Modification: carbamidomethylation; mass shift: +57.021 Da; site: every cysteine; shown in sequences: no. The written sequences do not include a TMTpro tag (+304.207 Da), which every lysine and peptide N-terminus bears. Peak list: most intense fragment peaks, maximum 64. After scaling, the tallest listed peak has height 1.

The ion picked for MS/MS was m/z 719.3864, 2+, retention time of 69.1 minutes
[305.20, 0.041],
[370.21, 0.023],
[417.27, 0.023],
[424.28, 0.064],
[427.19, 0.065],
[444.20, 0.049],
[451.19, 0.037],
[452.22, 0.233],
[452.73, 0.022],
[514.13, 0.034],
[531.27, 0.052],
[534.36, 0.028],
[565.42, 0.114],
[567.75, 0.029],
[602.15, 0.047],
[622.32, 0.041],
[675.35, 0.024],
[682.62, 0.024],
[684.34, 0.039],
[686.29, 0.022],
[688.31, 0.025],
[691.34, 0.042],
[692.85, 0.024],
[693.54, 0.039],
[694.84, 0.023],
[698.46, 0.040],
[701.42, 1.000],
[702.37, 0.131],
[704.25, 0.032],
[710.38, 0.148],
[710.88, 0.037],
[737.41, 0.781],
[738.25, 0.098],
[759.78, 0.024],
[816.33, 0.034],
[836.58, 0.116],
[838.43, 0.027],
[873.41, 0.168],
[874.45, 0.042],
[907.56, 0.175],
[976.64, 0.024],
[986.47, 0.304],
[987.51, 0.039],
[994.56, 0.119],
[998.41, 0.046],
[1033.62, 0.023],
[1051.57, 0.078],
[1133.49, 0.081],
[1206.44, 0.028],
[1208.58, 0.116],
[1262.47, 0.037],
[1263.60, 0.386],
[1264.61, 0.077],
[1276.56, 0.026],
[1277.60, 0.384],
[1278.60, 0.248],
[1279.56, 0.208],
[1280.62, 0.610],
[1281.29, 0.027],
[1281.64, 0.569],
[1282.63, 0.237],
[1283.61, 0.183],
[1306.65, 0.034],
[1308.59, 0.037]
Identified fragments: 370.21 (y3-NH3+) | 424.28 (a1+) | 427.19 (y4-NH3+) | 444.20 (y4+) | 452.22 (b1+) | 514.13 (y5-NH3+) | 531.27 (y5+) | 565.42 (b2+) | 622.32 (b3+) | 684.34 (y7-NH3+) | 701.42 (y7+) | 702.37 (y7+ isotope) | 710.38 (parent-H2O++) | 737.41 (b4+) | 738.25 (b4+ isotope) | 816.33 (y8+) | 836.58 (b5+) | 873.41 (y9+) | 874.45 (y9+ isotope) | 907.56 (b6+) | 976.64 (b7-H2O+) | 986.47 (y10+) | 987.51 (y10+ isotope) | 994.56 (b7+) | 1033.62 (b8-H2O+) | 1051.57 (b8+) | 1263.60 (b10+) | 1264.61 (b10+ isotope)
Candidates: {"FLGDVASGPDR": "firm"}
Modified residues: only the fixed ones
Bond coverage: 9 of 10
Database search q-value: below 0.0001
Protein: Siderophore synthetase superfamily, group A, Siderophore synthetase large component, acetyltransferase (KY5_5927, A0A291QHM7)
Residues: 637-647
Measured neutral mass: 1436.758 Da
Order not fixed by the main ion series: P9-D10

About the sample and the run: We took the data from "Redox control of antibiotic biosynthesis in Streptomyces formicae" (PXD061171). The biological material was derived from Streptomyces formicae. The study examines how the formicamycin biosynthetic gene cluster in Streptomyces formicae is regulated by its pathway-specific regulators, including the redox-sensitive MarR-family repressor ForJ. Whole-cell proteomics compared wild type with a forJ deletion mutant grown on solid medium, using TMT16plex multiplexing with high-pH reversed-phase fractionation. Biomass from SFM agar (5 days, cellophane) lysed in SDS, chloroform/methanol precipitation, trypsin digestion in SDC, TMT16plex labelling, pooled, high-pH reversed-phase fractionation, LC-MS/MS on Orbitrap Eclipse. Conditions of this sample: material: whole-cell biomass; medium: SFM agar; time: 5 days growth. The proteins had been digested by trypsin. These are CID spectra acquired on Orbitrap Eclipse. MS2 resolution: low (0.5 m/z tolerance).